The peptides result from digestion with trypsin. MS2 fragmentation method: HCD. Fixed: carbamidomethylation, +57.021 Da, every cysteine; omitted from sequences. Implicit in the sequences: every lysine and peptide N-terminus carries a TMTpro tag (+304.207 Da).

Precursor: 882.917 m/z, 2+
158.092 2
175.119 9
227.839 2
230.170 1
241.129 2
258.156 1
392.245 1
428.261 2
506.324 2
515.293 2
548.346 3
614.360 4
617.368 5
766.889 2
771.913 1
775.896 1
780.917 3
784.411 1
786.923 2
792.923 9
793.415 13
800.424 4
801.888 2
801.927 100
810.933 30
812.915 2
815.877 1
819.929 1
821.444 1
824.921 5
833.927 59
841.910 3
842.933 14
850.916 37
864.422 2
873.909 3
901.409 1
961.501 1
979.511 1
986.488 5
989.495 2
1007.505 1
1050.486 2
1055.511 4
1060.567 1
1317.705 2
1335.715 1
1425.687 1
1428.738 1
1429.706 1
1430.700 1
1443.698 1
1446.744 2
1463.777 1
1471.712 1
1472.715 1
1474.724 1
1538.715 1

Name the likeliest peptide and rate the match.
1. SRS[+79.9663]GEGEVSGLM[+15.9949]R - 0.98

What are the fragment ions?
m/z 158.092: y1-NH3
m/z 175.119: y1
m/z 258.156: y2-CH4SO
m/z 392.245: b1
m/z 428.261: y4-CH4SO
m/z 515.293: y5-CH4SO
m/z 548.346: b2
m/z 614.360: y6-CH4SO
m/z 617.368: b3-H3PO4
m/z 800.424: y8-CH4SO
m/z 833.927: precursor-H3PO4²⁺
m/z 850.916: precursor-CH4SO²⁺
m/z 864.422: y8
m/z 873.909: precursor-H2O²⁺
m/z 901.409: b5
m/z 986.488: y10-CH4SO
m/z 989.495: b7-H3PO4
m/z 1050.486: y10

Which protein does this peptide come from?
Transcription intermediary factor 1-beta (TRIM28, Q13263), residues 471 to 483.

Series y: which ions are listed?
y1, y8 and y10.

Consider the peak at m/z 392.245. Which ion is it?
The ion b1 accounts for m/z 392.245: the first residue (S), charge 1+.

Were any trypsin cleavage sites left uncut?
Missed cleavage count: 1; located after R2.